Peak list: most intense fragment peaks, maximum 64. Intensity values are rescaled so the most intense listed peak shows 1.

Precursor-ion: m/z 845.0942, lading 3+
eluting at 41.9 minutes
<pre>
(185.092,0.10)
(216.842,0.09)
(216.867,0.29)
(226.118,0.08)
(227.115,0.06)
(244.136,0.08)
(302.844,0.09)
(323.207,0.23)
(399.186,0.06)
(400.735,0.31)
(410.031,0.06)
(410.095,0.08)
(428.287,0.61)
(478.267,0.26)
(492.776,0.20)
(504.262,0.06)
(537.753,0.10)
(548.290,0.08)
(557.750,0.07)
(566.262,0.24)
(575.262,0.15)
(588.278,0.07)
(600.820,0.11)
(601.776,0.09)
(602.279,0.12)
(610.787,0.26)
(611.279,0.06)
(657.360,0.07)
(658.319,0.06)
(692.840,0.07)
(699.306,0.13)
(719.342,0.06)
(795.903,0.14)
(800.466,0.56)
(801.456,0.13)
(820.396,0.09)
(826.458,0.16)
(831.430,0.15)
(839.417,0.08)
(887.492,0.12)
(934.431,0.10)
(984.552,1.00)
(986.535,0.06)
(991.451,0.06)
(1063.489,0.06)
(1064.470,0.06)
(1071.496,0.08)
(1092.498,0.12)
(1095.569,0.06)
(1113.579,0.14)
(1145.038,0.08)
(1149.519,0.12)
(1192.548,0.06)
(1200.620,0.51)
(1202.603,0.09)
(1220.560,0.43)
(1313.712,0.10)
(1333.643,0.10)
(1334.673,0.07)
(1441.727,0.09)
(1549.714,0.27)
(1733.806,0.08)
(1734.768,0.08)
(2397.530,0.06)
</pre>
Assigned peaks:
478.267  y4
800.466  y7
400.735  y7 2+
887.492  y8
984.552  y9
492.776  y9 2+
1113.579  y10
1200.620  y11
600.820  y11 2+
1313.712  y12
657.360  y12 2+
244.136  b2
504.262  b4
719.342  b7
820.396  b8
934.431  b9
991.451  b10
1092.498  b11
1149.519  b12
575.262  b12 2+
1220.560  b13
610.787  b13 2+
1333.643  b14
1549.714  b16
1733.806  b18
1095.569  y10-H2O
548.290  y10-H2O 2+
227.115  b2-NH3
537.753  b11-H2O 2+
566.262  b12-H2O 2+
601.776  b13-H2O 2+
602.279  b13-NH3 2+
658.319  b14-H2O 2+
839.417  prec-NH3 3+
185.092  int PS
323.207  int PPK
Best hit: SRPYSAGTNGTGAISEPSPPKPSFK - 0.99
Calculated mass: 2532.2609 Da; Backbone bonds with an ion: 15 of 24; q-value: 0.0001

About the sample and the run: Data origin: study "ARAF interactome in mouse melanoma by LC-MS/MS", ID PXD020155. The sample was prepared from Mus musculus. Protein digestion was performed with trypsin. These are HCD spectra acquired on Q Exactive HF-X.